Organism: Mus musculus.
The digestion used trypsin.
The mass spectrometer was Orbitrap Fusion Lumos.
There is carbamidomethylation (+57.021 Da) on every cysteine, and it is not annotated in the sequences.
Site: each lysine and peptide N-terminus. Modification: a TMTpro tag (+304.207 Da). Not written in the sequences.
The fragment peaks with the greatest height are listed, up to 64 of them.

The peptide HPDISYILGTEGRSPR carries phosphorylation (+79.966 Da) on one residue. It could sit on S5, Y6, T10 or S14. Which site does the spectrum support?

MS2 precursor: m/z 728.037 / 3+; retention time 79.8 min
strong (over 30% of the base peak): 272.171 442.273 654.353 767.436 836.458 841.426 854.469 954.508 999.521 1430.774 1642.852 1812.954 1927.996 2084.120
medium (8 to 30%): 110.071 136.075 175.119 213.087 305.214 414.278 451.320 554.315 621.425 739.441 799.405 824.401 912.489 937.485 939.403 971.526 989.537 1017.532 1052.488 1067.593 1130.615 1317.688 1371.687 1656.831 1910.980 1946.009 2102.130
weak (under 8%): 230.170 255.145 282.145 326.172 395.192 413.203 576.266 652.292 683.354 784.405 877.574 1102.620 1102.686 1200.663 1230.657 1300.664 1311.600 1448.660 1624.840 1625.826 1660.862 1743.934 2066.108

The modification resides on S14; written in full, HPDISYILGTEGRS[Phospho]PR. Ion evidence (y5 at 652.292 and b13 at 1743.934) fits S14, not T10. Putting the modification on S14 matches y8 at 939.403, b6 at 1017.532 and y9 at 1052.488; putting it on Y6 does not. S14 fits b5 at 854.469, y8 at 939.403 and b6 at 1017.532; the alternative, S5, fails to.

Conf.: 0.99
Fragment matches:
* 110.07 = immonium H
* 136.08 = immonium Y
* 175.12 = y1
* 213.09 = int PD
* 255.15 = y2-NH3
* 272.17 = y2
* 305.21 = cleaved tag
* 326.17 = int PDI
* 413.20 = int PDIS
* 414.28 = a1
* 442.27 = b1
* 554.32 = y5-H3PO4
* 576.27 = int PDISY
* 652.29 = y5
* 654.35 = b3
* 683.35 = y6-H3PO4
* 739.44 = a4
* 767.44 = b4
* 784.41 = y7-H3PO4
* 836.46 = b5-H2O
* 841.43 = y8-H3PO4
* 854.47 = b5
* 939.40 = y8
* 954.51 = y9-H3PO4
* 989.54 = a6
* 999.52 = b6-H2O
* 1017.53 = b6
* 1052.49 = y9
* 1067.59 = y10-H3PO4
* 1102.62 = a7
* 1130.62 = b7
* 1230.66 = y11-H3PO4
* 1311.60 = y11-NH3
* 1317.69 = y12-H3PO4
* 1430.77 = y13-H3PO4
* 1642.85 = y15-H3PO4
* 1743.93 = b13
* 1812.95 = b14-H3PO4